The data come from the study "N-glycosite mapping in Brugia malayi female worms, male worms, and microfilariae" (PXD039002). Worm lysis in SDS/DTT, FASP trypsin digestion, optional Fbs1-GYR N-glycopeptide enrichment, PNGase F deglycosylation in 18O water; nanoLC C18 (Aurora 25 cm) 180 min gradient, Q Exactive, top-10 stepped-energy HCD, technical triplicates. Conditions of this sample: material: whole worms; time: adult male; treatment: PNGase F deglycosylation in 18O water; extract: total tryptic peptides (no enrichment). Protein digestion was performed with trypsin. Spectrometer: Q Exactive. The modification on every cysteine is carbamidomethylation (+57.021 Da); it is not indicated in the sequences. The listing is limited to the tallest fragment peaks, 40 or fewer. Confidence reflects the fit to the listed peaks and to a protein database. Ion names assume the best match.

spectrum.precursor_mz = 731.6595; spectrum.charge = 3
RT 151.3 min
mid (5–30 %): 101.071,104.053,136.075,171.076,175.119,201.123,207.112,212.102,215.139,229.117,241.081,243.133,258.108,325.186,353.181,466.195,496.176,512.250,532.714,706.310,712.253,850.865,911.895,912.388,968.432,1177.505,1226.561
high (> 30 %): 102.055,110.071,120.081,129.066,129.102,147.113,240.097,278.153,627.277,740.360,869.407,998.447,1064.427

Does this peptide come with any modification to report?
The answer is no.

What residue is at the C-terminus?
K (lysine).

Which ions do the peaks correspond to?
  147.113 y1
  278.153 y2
  512.250 y4
  627.277 y5
  740.360 y6
  869.407 y7
  998.447 y8
  1226.561 y10
  911.895 y15²⁺
  968.432 y16²⁺
  258.108 b2
  129.102 y1-H2O
  240.097 b2-H2O
  241.081 b2-NH3
  353.181 b3-H2O
  706.310 b6-H2O
  1064.427 b9-H2O
  532.714 b9-H2O²⁺
  1177.505 b10-H2O
  102.055 a1
  201.123 int. IS
  215.139 int. LE-CO
  229.117 int. DL
  243.133 int. LE
  496.176 int. HNED
  101.071 imm Q
  104.053 imm M
  110.071 imm H
  120.081 imm F

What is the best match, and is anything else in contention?
EQISEHNEDLEELDSFMK
Probability correct: 99%

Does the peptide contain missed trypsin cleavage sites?
Zero.